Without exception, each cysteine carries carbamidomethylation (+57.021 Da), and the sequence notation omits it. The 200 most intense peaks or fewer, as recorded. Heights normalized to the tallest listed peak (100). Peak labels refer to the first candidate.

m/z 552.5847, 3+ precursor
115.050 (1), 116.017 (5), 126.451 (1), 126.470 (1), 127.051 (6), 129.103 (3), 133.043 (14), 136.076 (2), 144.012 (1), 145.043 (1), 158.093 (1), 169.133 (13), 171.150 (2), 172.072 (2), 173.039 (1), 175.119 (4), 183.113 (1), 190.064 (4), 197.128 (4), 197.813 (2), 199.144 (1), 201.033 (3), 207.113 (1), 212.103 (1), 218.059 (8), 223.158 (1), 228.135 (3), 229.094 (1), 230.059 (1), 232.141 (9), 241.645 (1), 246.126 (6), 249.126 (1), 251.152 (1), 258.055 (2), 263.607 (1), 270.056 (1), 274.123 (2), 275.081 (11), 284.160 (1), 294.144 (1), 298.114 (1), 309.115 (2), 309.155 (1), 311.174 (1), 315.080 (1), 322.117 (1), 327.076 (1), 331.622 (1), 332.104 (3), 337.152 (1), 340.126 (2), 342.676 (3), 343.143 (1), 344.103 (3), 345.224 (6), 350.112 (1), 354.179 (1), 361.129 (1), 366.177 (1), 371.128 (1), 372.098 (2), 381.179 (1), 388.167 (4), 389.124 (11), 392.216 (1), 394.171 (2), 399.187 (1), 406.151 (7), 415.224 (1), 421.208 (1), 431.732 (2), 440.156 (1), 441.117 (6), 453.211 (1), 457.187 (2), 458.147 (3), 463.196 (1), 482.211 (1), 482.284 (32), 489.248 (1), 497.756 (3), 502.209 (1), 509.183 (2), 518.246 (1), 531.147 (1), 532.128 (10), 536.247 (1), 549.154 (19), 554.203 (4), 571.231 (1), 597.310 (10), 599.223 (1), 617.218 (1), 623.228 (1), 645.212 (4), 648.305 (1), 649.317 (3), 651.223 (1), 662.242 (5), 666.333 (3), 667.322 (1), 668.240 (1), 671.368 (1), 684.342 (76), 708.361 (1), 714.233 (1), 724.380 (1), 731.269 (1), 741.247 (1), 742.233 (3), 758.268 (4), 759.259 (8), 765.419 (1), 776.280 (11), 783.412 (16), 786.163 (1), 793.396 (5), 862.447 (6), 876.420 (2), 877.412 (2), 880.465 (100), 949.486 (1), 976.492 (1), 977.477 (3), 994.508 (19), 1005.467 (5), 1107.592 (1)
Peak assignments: 175.119 [y1 +R], 232.141 [y2 +G], 345.224 [y3 +I], 482.284 [y4 +H], 241.645 [y4^2], 597.310 [y5 +D], 684.342 [y6 +S], 342.676 [y6^2], 783.412 [y7 +V], 880.465 [y8 +P], 994.508 [y9 +N], 497.756 [y9^2], 1107.592 [y10 +L], 218.059 [b2 +CG], 275.081 [b3 +G], 389.124 [b4 +N], 549.154 [b5 +C], 662.242 [b6 +L], 776.280 [b7 +N], 158.093 [y1-NH3], 666.333 [y6-H2O], 667.322 [y6-NH3], 862.447 [y8-H2O], 431.732 [y8-H2O^2], 976.492 [y9-H2O], 977.477 [y9-NH3], 489.248 [y9-NH3^2], 372.098 [b4-NH3], 531.147 [b5-H2O], 532.128 [b5-NH3], 645.212 [b6-NH3], 758.268 [b7-H2O], 759.259 [b7-NH3], 133.043 [a1], 190.064 [a2], 361.129 [a4], 115.050 [int GG], 169.133 [int PV-CO], 172.072 [int GN], 197.128 [int PV], 212.103 [int NP], 228.135 [int LN], 229.094 [int GGN], 246.126 [int CL-CO], 251.152 [int HI], 274.123 [int CL], 284.160 [int PVS], 311.174 [int NPV], 322.117 [int SDH-H2O], 332.104 [int GNC], 340.126 [int SDH], 366.177 [int DHI], 388.167 [int NCL], 399.187 [int PVSD], 453.211 [int SDHI], 502.209 [int NCLN], 536.247 [int PVSDH]
Putative peptide: CGGNCLNPVSDHIGR - very high
Modified residues: only the fixed ones; Formula: C65H106N24O23S2; Theoretical neutral mass: 1654.7304 Da; Bonds covered: 13 of 14; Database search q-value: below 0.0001; Source protein: Uncharacterized protein (SMACR_07978, A0A8S8ZTL5); Protein's organism: Sordaria macrospora; Measured neutral mass: 1654.732 Da; Cleavage: one end was not made by the enzyme; Stretches of unproven order: C1-G2

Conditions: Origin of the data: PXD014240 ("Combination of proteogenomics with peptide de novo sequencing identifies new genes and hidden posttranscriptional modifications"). The origin of the sample is Sordaria macrospora. Sample details: strain: R19027 (wild type); genotype: wild type; genome: PRJNA391581; material: mycelium; time: 7 days; medium: BMM liquid medium; method: trypsin digestion, pH 8. Proteolysis was carried out with trypsin.